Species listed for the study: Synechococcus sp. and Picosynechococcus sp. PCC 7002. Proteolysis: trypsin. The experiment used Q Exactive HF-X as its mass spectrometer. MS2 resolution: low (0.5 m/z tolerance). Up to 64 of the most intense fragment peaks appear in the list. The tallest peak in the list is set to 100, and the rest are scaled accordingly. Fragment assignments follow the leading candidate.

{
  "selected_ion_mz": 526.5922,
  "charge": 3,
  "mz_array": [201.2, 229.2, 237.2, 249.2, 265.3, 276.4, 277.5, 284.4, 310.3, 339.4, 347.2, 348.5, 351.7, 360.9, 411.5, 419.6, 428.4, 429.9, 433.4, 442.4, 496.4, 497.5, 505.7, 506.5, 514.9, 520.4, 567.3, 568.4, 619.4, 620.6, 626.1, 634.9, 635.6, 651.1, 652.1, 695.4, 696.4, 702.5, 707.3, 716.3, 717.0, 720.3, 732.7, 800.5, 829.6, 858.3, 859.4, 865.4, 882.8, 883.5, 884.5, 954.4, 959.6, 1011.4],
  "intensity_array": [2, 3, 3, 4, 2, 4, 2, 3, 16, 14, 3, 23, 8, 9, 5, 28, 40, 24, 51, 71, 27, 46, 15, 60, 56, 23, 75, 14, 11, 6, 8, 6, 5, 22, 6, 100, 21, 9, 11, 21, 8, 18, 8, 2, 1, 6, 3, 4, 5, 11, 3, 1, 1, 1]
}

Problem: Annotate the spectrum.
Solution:
310.3,y2 +YK
496.4,y3 +W
567.3,y4 +A
284.4,y4++
695.4,y5 +Q
348.5,y5++
429.9,y6++ +Y
959.6,y7 +T
276.4,b2 +FK
619.4,b5 +DLD
720.3,b6 +T
360.9,b6++
883.5,b7 +Y
442.4,b7++
506.5,b8++ +Q
634.9,b10++ +AW
702.5,b6-H2O
865.4,b7-H2O
433.4,b7-H2O++
497.5,b8-H2O++
626.1,b10-H2O++
716.3,y11++ or b11++
568.4,y4 iso1
696.4,y5 iso1
884.5,b7 iso1

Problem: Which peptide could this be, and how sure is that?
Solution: FKDLDTYQAWYK - near certain, 99%